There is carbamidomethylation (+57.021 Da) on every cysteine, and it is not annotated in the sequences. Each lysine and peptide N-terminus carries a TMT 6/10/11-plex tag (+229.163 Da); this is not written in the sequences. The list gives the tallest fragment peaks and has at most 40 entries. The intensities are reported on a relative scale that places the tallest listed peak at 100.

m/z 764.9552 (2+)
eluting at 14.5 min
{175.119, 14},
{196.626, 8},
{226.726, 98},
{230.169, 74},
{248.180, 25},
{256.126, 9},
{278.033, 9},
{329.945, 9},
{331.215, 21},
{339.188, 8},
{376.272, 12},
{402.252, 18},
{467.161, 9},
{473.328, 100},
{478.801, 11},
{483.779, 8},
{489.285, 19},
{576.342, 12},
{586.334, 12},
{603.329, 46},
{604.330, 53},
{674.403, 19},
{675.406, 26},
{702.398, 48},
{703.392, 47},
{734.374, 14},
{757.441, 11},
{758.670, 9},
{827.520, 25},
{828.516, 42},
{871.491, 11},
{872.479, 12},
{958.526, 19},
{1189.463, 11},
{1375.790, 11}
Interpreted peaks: y_1 +K 376.272 | y_2 +P 473.328 | y_6 827.520 | b_1 +T 331.215 | b_2 +A 402.252 | b_3 +S 489.285 | b_4 +N 603.329 | b_5 +V 702.398 | a_5 674.403 | PAS internal 256.126 | intact tag 230.169
Peptide candidates:
#1 TASNVPASVPK | 99%
PTMs: only the fixed ones; Molecular formula: C62[13C]8H119N15[15N]2O20; Theoretical neutral mass: 1527.9026 Da; Mass error: -4.4 ppm; Explained intensity: 44%; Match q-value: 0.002; Observed mass: 1527.896 Da

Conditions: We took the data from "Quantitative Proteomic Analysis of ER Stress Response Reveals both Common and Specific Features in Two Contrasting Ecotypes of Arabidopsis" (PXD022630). organism=Arabidopsis thaliana. Sample conditions: material: whole seedlings. For digestion, trypsin was used. Acquisition: HCD on Q Exactive.